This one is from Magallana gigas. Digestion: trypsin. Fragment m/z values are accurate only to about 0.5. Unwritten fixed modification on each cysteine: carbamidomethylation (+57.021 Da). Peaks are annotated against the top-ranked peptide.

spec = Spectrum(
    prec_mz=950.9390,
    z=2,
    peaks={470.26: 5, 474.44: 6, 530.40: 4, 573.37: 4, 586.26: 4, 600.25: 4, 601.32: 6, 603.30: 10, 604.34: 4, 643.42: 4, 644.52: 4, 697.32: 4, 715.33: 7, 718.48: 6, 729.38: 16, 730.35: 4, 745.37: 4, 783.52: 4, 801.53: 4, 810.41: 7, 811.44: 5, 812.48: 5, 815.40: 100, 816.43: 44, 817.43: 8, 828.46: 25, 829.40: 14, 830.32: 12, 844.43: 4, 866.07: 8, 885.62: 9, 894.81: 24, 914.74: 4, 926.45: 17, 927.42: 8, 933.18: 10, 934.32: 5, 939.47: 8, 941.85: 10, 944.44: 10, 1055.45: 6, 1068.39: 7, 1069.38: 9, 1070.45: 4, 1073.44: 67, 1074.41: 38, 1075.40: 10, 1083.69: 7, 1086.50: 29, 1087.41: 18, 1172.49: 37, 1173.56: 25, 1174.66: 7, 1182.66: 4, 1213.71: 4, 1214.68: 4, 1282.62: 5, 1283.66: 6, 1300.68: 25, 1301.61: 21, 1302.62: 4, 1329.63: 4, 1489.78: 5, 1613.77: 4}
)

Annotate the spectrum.
y4 (603.30); y5 (718.48); y6 (815.40); y7 (944.44); y8 (1073.44); y9 (1172.49); y10 (1300.68); y14^2+ (894.81); b5 (601.32); b6 (729.38); b7 (828.46); b9 (1086.50); b13 (1613.77); y4-17 (586.26); y7-18 (926.45); y8-18 (1055.45); y10-18 (1282.62); y10-17 (1283.66); y14-18^2+ (885.62); b7-18 (810.41); b8-18 (939.47); b9-18 (1068.39); b9-17 (1069.38); a5 (573.37); prec-18^2+ (941.85); y4 iso1 (604.34); b6 iso1 (730.35); y6 iso1 (816.43); b7 iso1 (829.40); b9-17 iso1 (1070.45); y8 iso1 (1074.41); b9 iso1 (1087.41); y9 iso1 (1173.56); y10 iso1 (1301.61)

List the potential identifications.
{"IEDGWQVEEPDEWLR": 0.99}

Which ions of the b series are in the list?
b5, b6, b7, b9 and b13.

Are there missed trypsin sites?
Missed sites: 0.